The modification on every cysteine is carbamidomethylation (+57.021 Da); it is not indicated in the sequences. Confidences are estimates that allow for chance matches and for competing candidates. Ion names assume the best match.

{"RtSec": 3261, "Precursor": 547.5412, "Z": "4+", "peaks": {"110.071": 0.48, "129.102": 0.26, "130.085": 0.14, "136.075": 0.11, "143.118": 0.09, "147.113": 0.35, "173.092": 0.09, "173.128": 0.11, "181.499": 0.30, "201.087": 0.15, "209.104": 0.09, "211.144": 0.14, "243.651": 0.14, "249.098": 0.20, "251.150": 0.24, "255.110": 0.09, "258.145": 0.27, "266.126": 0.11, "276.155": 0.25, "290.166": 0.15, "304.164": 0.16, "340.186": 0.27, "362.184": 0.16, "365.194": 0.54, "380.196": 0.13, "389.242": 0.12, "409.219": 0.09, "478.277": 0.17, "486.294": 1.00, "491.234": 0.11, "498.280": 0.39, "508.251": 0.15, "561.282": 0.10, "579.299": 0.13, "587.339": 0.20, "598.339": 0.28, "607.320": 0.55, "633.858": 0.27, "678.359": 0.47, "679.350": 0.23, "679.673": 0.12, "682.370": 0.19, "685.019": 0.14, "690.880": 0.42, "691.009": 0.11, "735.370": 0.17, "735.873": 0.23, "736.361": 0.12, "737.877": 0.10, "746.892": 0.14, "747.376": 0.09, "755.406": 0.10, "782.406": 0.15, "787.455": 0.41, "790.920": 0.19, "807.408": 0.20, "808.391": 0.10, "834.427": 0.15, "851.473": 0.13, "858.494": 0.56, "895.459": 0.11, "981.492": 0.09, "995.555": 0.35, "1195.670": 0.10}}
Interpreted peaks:
  147.113 y1 +K
  276.155 y2 +E
  389.242 y3 +L
  486.294 y4 +P
  243.651 y4²⁺
  587.339 y5 +T
  787.455 y7 +SL
  858.494 y8 +A
  995.555 y9 +H
  498.280 y9²⁺
  1195.670 y11 +SL
  598.339 y11²⁺
  633.858 y12²⁺ +A
  690.880 y13²⁺ +N
  755.406 y14²⁺ +E
  790.920 y15²⁺ +A
  365.194 b3 +VQH
  478.277 b4 +L
  607.320 b5 +E
  304.164 b5²⁺
  678.359 b6 +A
  807.408 b7 +E
  129.102 y1-H2O
  130.085 y1-NH3
  258.145 y2-H2O
  682.370 y13-NH3²⁺
  746.892 y14-NH3²⁺
  782.406 y15-NH3²⁺
  173.092 EA-CO internal
  201.087 EA internal
  209.104 HA internal
  211.144 PL internal
  251.150 HL internal
  266.126 QH internal
  340.186 PLE internal
  362.184 HLE-H2O internal
  380.196 HLE internal
  409.219 ASLH internal
  508.251 QHLE internal
  110.071 imm(H)
Putative peptide: VQHLEAENASLHASLTPLEK (0.99)
Calculated mass: 2186.1331 Da; Intensity explained: 76%; Bonds covered: 15 of 19; From protein: Uncharacterized protein (TGME49_258090, S8GBZ2); Location: 436-455; Taxon: Toxoplasma gondii; Measured neutral mass: 2186.136 Da; Order taken from the database: V1-H3, S10-L11, S14-L15

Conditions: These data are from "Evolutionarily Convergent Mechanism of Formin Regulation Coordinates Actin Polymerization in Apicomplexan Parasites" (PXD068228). organism=Toxoplasma gondii ME49. Bead-bound proteins boiled in reducing buffer, partly separated on 12% Bis-Tris gel, Coomassie-stained, excised, reduced, alkylated, trypsin-digested in gel; 2 h C18 nanoLC on Orbitrap Eclipse, data-dependent HCD MS2. The sample: strain: ME49; extract: in-gel tryptic digest. Peptides were produced with trypsin as the protease. The experiment used Orbitrap Eclipse as its mass spectrometer.